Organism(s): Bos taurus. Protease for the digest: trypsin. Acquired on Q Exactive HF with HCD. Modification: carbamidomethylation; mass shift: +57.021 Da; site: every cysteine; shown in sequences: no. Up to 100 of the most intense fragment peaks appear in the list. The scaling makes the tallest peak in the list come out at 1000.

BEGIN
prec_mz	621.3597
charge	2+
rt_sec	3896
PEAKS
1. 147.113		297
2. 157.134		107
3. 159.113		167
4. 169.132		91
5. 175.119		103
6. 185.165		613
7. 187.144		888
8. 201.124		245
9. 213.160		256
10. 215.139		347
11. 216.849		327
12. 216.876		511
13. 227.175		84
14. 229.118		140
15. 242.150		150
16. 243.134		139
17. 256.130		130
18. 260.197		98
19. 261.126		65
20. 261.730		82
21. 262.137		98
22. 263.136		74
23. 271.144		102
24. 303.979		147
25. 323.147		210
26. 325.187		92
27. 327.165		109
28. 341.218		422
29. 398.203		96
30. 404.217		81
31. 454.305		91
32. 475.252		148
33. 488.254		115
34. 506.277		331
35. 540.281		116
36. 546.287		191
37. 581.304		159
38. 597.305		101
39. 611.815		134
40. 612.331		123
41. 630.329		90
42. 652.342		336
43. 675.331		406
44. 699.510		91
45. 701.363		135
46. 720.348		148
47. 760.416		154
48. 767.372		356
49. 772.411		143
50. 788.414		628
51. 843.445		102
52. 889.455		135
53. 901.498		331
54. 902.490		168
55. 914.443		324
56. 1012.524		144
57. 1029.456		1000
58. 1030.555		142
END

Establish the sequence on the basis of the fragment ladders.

From precursor m/z 621.3597 and charge 2+, the neutral mass comes to 1240.705 Da.

Stepping through the y ions from the C-terminus, beginning from water plus a proton (19.018):
y1 147.113: +128.095 = K
y3 404.217: +257.104 = possibly A + W, or E + Q (order not shown)
y4 475.252: +71.035 = A
y5 546.287: +71.035 = A
y6 675.331: +129.044 = E
y7 788.414: +113.083 = L/I
y8 901.498: +113.084 = L/I
The whole peptide (MH+) lies 340.21 above the last y ion, matching residues left unassigned

b series, N-terminal residue first, counted from a proton (1.007):
b2 213.160: +212.153 = possibly L/I + V (order not shown)
b3 341.218: +128.058 = Q
b4 454.305: +113.087 = L/I

From these steps alone: (212.153 Da)QLLEAA(257.104 Da)K. I and L are not distinguished.

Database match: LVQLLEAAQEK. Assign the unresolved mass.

Gap 212.153 -> LV (212.152)
Gap 257.104 -> QE (257.101)
The whole peptide comes to 1240.703 Da, against 1240.705 measured.

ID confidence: 0.99
Peak annotations: 147.113 y1 | 185.165 a2 | 213.160 b2 | 341.218 b3 | 404.217 y3 | 454.305 b4 | 475.252 y4 | 506.277 y9-H2O^2 | 546.287 y5 | 675.331 y6 | 788.414 y7 | 901.498 y8 | 1012.524 y9-NH3
Probable co-eluting peptide: TIDFDAYSVGR (2+), giving 175.119 y1 | 215.139 b2 | 581.304 y5 | 652.342 y6 | 767.372 y7 | 914.443 y8